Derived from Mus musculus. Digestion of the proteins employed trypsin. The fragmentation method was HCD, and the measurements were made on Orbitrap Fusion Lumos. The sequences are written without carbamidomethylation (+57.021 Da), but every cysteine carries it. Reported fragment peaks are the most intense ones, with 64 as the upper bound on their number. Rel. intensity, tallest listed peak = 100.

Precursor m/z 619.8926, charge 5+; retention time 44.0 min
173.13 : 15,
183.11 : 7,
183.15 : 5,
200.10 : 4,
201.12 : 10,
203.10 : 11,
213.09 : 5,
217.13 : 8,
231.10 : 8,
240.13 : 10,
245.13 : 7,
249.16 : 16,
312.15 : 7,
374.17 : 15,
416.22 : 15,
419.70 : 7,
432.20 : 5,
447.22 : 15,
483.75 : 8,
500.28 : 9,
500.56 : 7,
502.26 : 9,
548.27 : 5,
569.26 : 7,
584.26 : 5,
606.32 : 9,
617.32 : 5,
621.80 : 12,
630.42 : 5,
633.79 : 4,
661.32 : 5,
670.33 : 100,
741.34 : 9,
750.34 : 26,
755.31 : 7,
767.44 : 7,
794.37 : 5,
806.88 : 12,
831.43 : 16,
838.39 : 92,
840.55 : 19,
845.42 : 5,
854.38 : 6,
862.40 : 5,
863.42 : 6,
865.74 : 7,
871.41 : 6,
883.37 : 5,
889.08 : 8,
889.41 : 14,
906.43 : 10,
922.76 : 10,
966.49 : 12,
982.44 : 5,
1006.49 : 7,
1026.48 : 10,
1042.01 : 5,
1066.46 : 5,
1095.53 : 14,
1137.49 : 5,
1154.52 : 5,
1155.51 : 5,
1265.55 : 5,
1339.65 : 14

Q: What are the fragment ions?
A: a2 at 173.13, b2-H2O at 183.11, AQ internal at 200.10, b2 at 201.12, TE-CO internal at 203.10, TE-H2O internal at 213.09, PF-CO internal at 217.13, TE internal at 231.10, PF internal at 245.13, b3-H2O at 312.15, PFE internal at 374.17, y7^2 at 419.70, y3 at 432.20, y11^3 at 447.22, y8^2 at 483.75, y12^3 at 500.56, PFEK internal at 502.26, y9^2 at 548.27, y4 at 569.26, b11-H2O^2 at 584.26, y10^2 at 621.80, b12-H2O^2 at 633.79, y11-H2O^2 at 661.32, y11^2 at 670.33, y6 at 741.34, y12^2 at 750.34, y13^2 at 806.88, y7 at 838.39, y14-NH3^2 at 862.40, y23^3 at 889.08, y23^3 M+1 at 889.41, y15^2 at 906.43, y24^3 at 922.76, y8 at 966.49, y17^2 at 1006.49, y18^2 at 1042.01, b10-H2O at 1066.46, y9 at 1095.53, y11 at 1339.65

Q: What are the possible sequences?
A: VTETAVDCHATVAQLCPFEKPATHCPR
Confidence: high, 99%

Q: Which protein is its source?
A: Cysteine-rich secretory protein LCCL domain-containing 2 (Crispld2, Q8BZQ2), residues 382 to 408.

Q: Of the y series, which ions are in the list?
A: y3, y4, y6, y7, y8, y9, y10, y11, y12, y13, y15, y17, y18, y23 and y24.

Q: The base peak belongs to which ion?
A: The peak at m/z 670.33 is assigned to y11^2, which represents the last 11 residues (PFEKPATHCPR), charge 2+.